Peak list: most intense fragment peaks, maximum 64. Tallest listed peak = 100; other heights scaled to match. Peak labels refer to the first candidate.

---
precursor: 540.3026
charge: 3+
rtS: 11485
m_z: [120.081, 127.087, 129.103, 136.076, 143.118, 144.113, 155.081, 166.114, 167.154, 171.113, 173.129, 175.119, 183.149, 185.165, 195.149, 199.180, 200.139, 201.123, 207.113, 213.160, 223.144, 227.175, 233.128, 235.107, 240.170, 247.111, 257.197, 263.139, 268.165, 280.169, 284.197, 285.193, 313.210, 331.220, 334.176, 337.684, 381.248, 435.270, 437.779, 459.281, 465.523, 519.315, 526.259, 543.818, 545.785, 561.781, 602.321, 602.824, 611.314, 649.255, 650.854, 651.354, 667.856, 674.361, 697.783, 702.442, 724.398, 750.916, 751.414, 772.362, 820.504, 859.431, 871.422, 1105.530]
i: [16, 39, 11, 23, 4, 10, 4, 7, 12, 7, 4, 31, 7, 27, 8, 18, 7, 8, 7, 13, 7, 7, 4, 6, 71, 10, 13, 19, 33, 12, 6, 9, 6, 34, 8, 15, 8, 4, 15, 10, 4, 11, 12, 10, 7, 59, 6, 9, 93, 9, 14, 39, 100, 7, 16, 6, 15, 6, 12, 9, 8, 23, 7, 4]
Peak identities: 175.119 (y1 +R), 331.220 (y2 +R), 166.114 (y2 2+), 280.169 (y4 2+ +LD), 674.361 (y5 +D), 337.684 (y5 2+), 526.259 (y8 2+ +YVD), 561.781 (y9 2+ +A), 611.314 (y10 2+ +V), 667.856 (y11 2+ +I), 724.398 (y12 2+ +L), 285.193 (b2 +[Carbamyl]-KL), 313.210 (y2-H2O), 772.362 (y6-NH3), 871.422 (y7-NH3), 1105.530 (y9-NH3), 268.165 (b2-NH3), 381.248 (b3-NH3), 240.170 (b4-H2O 2+), 144.113 (a1), 257.197 (a2), 143.118 (int(VA-CO)), 171.113 (int(VA)), 185.165 (int(IV-CO)), 199.180 (int(LI-CO)), 207.113 (int(AY-CO)), 213.160 (int(IV)), 227.175 (int(LI)), 235.107 (int(AY)), 263.139 (int(YV)), 284.197 (int(IVA)), 334.176 (int(VAY)), 136.076 (Y immonium)
Sequences that fit:
1. [Carbamyl]-KLIVAYVDDLDRR (0.99)
Modified residues: carbamylation on the N-terminus
Elemental formula: C71H119N21O22
Calculated monoisotopic mass: 1617.8839 Da
Precursor mass error: +1.3 ppm
Bond coverage: 9 of 12
Taxon: Homo sapiens
Measured neutral mass: 1617.886 Da

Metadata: The sample was sourced from Homo sapiens. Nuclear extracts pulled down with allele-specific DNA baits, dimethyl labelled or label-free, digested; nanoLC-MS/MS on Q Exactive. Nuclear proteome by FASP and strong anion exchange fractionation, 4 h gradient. Sample conditions: strain: LoVo. Proteins were digested with trypsin. These are HCD spectra.